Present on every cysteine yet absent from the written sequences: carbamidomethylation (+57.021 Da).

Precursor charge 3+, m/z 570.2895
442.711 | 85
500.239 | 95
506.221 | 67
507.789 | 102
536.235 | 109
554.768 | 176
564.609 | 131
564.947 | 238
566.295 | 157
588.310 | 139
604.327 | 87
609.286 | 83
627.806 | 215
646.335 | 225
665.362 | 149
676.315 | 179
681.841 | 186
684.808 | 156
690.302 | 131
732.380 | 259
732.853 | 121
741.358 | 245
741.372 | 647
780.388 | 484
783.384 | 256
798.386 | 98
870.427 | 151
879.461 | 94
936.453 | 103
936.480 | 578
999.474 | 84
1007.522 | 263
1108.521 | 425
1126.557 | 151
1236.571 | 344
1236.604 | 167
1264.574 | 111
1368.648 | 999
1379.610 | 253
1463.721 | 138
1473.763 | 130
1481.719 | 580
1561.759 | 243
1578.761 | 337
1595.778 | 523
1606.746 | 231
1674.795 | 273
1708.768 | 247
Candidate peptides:
* LNLNQQQSHGWIDR	firm, 99%
PTMs: none
Error: +1.5 ppm
Matched intensity: 43%
Bonds covered: 7 of 13
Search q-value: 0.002
Measured neutral mass: 1707.847 Da
Matched peaks:
  554.768 y9-H2O++
  566.295 b5-NH3
  627.806 y10++
  646.335 y5
  676.315 y11-NH3++
  732.853 y12-NH3++
  741.372 y12++
  798.386 y13++
  870.427 y7
  1126.557 y9
  1236.604 y10-H2O
  1368.648 y11
  1463.721 y12-H2O
  1481.719 y12
  1578.761 y13-NH3
  1595.778 y13
Likely co-fragmented peptide: MAGVDVGSFQK (2+), giving y6 665.362, y7 780.388, y8 879.461, y9 936.480, y10 1007.522

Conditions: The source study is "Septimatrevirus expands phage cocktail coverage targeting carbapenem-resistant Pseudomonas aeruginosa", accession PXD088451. enzyme=trypsin. Instrument for these spectra: timsTOF HT.